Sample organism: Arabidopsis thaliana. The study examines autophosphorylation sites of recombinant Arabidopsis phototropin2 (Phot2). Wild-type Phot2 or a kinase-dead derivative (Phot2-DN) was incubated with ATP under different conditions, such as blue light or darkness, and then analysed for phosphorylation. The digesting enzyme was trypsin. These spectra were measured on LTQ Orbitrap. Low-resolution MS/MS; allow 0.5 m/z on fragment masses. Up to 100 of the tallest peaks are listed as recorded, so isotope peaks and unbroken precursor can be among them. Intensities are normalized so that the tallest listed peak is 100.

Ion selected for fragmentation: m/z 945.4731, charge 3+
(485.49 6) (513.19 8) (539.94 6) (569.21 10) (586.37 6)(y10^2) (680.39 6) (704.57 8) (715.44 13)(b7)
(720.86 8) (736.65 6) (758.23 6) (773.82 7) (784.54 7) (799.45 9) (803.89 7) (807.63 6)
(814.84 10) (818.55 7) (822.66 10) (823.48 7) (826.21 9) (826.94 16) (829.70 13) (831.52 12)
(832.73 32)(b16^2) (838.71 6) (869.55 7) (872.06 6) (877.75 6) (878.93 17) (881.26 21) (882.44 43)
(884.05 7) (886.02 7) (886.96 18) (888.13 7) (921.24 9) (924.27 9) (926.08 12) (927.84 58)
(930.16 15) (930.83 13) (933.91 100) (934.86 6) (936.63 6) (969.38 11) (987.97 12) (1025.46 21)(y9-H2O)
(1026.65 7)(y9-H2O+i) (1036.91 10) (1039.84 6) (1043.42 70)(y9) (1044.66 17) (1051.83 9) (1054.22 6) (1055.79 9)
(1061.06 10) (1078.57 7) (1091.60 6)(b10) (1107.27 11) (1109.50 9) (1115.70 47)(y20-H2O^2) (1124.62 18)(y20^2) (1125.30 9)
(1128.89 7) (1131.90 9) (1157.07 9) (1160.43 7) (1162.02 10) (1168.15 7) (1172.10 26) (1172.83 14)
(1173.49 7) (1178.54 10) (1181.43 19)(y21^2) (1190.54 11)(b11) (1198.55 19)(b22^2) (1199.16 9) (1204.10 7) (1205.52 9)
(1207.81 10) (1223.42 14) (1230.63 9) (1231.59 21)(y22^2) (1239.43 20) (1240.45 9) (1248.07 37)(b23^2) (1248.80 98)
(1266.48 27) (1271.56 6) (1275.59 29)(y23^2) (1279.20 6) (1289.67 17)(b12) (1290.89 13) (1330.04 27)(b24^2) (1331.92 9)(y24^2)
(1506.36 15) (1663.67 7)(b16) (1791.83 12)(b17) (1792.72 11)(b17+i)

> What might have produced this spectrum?
#1 TALSTLQQTFVVSDATQPHC[Carbamidomethyl]PIVYAS, firm

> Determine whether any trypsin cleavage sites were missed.
None were missed.

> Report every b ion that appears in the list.
b7, b10, b11, b12, b16, b17, b22, b23 and b24.

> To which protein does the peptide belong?
Phototropin-2 (PHOT2, P93025), residues 126 to 151; it is shared, with other genes numbering 1.

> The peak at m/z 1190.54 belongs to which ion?
What appears at m/z 1190.54 is b11, namely the first 11 residues (TALSTLQQTFV), charge 1+.